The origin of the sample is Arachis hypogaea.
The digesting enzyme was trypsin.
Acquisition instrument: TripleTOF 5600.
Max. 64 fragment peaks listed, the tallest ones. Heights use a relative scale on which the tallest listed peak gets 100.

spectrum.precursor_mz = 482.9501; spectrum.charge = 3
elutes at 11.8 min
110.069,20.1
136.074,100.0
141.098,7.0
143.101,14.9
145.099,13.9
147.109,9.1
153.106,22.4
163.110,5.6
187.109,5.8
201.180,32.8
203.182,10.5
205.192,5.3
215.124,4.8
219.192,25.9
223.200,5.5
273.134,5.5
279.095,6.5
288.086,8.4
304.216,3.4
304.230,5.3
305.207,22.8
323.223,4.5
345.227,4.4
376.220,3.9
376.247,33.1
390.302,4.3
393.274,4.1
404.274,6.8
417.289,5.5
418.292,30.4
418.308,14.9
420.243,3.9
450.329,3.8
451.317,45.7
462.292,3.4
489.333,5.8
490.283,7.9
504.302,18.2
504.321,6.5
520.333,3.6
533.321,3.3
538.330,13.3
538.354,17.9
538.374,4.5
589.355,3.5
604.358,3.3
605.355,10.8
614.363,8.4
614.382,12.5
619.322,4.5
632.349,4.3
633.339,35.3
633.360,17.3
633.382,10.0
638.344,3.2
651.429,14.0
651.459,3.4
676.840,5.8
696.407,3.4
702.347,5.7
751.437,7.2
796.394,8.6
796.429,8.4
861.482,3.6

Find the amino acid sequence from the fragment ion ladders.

The precursor at m/z 482.9501, charge 3+, has a neutral mass of 1445.828 Da.

For the y series, read from the C-terminus and start from water plus a proton (19.018):
y1 451.317: +432.299 = K(+304.21)
y2 538.354: +87.037 = S
y3 651.429: +113.075 = L/I
Subtracting the last y ion from MH+: 795.41 = an open gap

b series read N-terminus first; origin at a proton (1.007):
b1 376.247: +375.240 = A with the terminal +304.21
b2 504.302: +128.055 = Q
b3 633.360: +129.058 = E
b4 796.429: +163.069 = Y
From: last b ion; to: whole peptide (MH+ - H2O); difference: 632.40 = an open gap

It matches [iTRAQ8plex]-AQEYLSK[iTRAQ8plex], which is 1445.834 Da by calculation. Note that the steps do not separate L from I.

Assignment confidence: firm, 99%
What each peak is:
451.317 → y1
538.354 → y2
651.429 → y3
376.247 → b1
504.302 → b2
633.360 → b3
796.429 → b4
520.333 → y2-H2O
605.355 → a3
136.074 → immonium Y